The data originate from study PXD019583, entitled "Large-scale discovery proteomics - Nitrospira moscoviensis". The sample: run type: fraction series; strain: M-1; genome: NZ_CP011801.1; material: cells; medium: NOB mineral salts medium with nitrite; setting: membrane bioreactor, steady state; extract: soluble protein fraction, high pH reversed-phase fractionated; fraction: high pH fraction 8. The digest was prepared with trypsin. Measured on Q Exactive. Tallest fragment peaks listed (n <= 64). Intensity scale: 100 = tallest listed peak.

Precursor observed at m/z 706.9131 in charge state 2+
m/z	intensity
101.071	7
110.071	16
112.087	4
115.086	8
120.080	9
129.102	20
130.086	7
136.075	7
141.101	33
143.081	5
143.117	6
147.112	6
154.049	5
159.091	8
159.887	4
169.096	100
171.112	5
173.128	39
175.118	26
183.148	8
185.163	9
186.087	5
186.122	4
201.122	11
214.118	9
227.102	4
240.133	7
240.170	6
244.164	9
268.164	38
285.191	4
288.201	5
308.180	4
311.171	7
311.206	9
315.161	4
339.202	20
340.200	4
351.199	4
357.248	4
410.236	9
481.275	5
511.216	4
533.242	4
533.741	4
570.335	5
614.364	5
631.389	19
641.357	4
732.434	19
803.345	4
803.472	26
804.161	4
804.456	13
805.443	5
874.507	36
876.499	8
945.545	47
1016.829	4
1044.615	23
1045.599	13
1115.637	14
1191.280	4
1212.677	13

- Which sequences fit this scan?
  TVPAVAAATPFVLR
Est. probability: 0.99

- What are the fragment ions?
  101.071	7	none
110.071	16	none
112.087	4	immonium R-17
115.086	8	none
120.080	9	immonium F
129.102	20	none
130.086	7	none
136.075	7	none
141.101	33	none
143.081	5	none
143.117	6	none
147.112	6	none
154.049	5	none
159.091	8	none
159.887	4	none
169.096	100	none
171.112	5	none
173.128	39	a2
175.118	26	y1
183.148	8	none
185.163	9	none
186.087	5	none
186.122	4	none
201.122	11	b2
214.118	9	internal-AAA
227.102	4	none
240.133	7	none
240.170	6	none
244.164	9	none
268.164	38	internal-VPA
285.191	4	none
288.201	5	y2
308.180	4	none
311.171	7	none
311.206	9	none
315.161	4	none
339.202	20	internal-PAVA
340.200	4	none
351.199	4	b4-18
357.248	4	none
410.236	9	internal-PAVAA
481.275	5	internal-PAVAAA
511.216	4	none
533.242	4	none
533.741	4	none
570.335	5	none
614.364	5	y5-17
631.389	19	y5
641.357	4	none
732.434	19	y6
803.345	4	none
803.472	26	y7
804.161	4	none
804.456	13	none
805.443	5	none
874.507	36	y8
876.499	8	none
945.545	47	y9
1016.829	4	none
1044.615	23	y10
1045.599	13	none
1115.637	14	none
1191.280	4	none
1212.677	13	none

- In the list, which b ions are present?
  b2.

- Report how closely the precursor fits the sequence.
  Expected m/z 706.9166; deviation -5.0 ppm.

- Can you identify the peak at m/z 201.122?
  The signal at m/z 201.122 corresponds to b2, namely the first 2 residues (TV), charge 1+.